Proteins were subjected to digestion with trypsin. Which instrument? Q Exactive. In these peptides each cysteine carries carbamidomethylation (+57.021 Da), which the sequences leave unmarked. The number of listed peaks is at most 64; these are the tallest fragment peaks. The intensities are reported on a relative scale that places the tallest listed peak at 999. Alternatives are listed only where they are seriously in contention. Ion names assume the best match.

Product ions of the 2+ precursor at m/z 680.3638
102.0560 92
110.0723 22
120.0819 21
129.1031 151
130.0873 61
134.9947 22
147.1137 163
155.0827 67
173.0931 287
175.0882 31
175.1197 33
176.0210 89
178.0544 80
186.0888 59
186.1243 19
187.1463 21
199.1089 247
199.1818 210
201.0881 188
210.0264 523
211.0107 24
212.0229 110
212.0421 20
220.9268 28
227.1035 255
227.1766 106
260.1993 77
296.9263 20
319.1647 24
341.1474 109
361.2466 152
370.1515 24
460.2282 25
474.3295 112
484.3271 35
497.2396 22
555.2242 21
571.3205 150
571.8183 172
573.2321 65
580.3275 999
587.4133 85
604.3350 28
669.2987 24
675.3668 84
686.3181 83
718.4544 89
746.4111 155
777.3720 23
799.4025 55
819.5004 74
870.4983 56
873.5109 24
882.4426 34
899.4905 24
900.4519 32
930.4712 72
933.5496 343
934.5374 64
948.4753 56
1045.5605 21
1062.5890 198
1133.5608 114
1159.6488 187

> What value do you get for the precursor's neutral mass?
Applying (m/z − 1.00728) × 2 yields 1358.713 Da.

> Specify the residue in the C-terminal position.
Lysine, i.e. K.

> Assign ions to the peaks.
  147.1137 y1
  260.1993 y2
  361.2466 y3
  474.3295 y4
  587.4133 y5
  718.4544 y6
  819.5004 y7
  933.5496 y8
  1062.5890 y9
  1159.6488 y10
  580.3275 y10(2+)
  201.0881 b2
  129.1031 y1-H2O
  130.0873 y1-NH3
  1045.5605 y9-NH3
  571.3205 y10-H2O(2+)
  571.8183 y10-NH3(2+)
  173.0931 a2
  199.1089 internal EP-CO
  199.1818 internal II-CO
  227.1035 internal EP
  227.1766 internal II
  341.1474 internal PEN
  460.2282 internal NTMI
  686.3181 internal PENTMI
  102.0560 Imm-E

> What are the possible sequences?
AEPENTMIITLK
Match probability: 99%

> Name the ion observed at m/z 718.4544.
Ion y6 is the peak at m/z 718.4544: the last 6 residues (MIITLK), charge 1+.

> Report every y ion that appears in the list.
y1, y2, y3, y4, y5, y6, y7, y8, y9 and y10.

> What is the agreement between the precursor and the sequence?
The computed m/z is 680.3631; the error is therefore +1.1 ppm.